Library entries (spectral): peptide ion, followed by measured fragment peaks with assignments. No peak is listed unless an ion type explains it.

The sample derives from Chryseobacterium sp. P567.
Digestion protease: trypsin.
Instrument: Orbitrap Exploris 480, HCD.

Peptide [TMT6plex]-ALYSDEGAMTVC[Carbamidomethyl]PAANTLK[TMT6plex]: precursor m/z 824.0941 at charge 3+
1250.591 = 0.233 [b10-H2O];
1167.549 = 0.167 [b9];
1103.610 = 0.230 [y8];
1036.514 = 0.659 [b8];
965.479 = 0.337 [b7];
943.576 = 0.565 [y7];
908.453 = 0.159 [b6];
779.412 = 0.332 [b5];
775.486 = 0.238 [y5];
704.452 = 0.244 [y4];
590.406 = 0.177 [y3];
577.353 = 0.139 [b3];
489.360 = 0.292 [y2];
472.294 = 0.124 [y7++];
376.276 = 1.000 [y1];
344.213 = 0.219 [y4-NH3++];
230.170 = 0.597 [cleaved tag];
136.076 = 0.145 [Imm-Y];
133.043 = 0.198 [Imm-C(cam)]
Certainty: confident

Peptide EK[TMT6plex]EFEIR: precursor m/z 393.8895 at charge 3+
693.356 = 0.168 [y5];
598.339 = 0.204 [b3-H2O];
564.313 = 0.232 [y4];
487.307 = 0.499 [b2];
469.296 = 0.358 [b2-H2O];
417.245 = 0.409 [y3];
399.235 = 0.173 [y3-H2O];
288.203 = 0.506 [y2];
230.170 = 1.000 [cleaved tag];
175.119 = 0.375 [y1];
158.092 = 0.136 [y1-NH3];
120.081 = 0.790 [Imm-F]
Certainty: confident

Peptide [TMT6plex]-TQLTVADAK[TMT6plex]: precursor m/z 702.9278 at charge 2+
1074.633 = 0.151 [y8];
1029.576 = 0.109 [b8];
958.539 = 0.663 [b7];
946.577 = 0.180 [y7];
843.512 = 0.159 [b6];
833.491 = 0.364 [y6];
772.475 = 0.252 [b5];
754.463 = 0.097 [b5-H2O];
732.445 = 0.219 [y5];
693.922 = 0.254 [precursor-H2O++];
673.408 = 0.335 [b4];
655.397 = 0.065 [b4-H2O];
633.376 = 0.329 [y4];
572.360 = 0.280 [b3];
562.339 = 0.173 [y3];
544.366 = 0.108 [a3];
459.275 = 0.392 [b2];
447.312 = 1.000 [y2];
431.280 = 0.062 [a2];
376.275 = 0.296 [y1];
331.218 = 0.312 [b1];
303.222 = 0.099 [a1];
230.170 = 0.913 [cleaved tag]
Certainty: confident

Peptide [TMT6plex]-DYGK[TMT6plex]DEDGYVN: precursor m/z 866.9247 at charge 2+
1501.721 = 0.033 [b9];
1388.654 = 0.049 [y10];
1371.620 = 0.035 [y10-NH3];
1281.639 = 0.036 [b7];
858.411 = 0.700 [precursor-NH3++];
857.919 = 0.079 [precursor-H2O++];
800.897 = 0.332 [b10++];
751.364 = 0.821 [b9++];
669.832 = 0.380 [b8++];
641.322 = 1.000 [b7++];
583.808 = 0.112 [b6++];
519.287 = 0.491 [b5++];
508.259 = 0.037 [b2];
480.265 = 0.038 [a2];
345.197 = 0.217 [b1];
230.170 = 0.201 [cleaved tag];
133.061 = 0.074 [y1]
Certainty: confident

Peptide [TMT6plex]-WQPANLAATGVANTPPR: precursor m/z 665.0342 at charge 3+
1054.566 = 0.156 [y11];
983.526 = 0.315 [y10];
939.523 = 0.158 [b6];
912.488 = 0.265 [y9];
826.439 = 0.872 [b5];
811.441 = 0.400 [y8];
754.419 = 0.123 [y7];
712.398 = 0.287 [b4];
655.352 = 0.378 [y6];
584.315 = 0.182 [y5];
544.308 = 1.000 [b2];
470.267 = 0.605 [y4];
416.252 = 0.109 [b1];
369.224 = 0.301 [y3];
352.198 = 0.255 [y3-NH3];
283.140 = 0.283 [internal-PAN];
230.170 = 0.896 [cleaved tag];
175.119 = 0.134 [y1]
Certainty: confident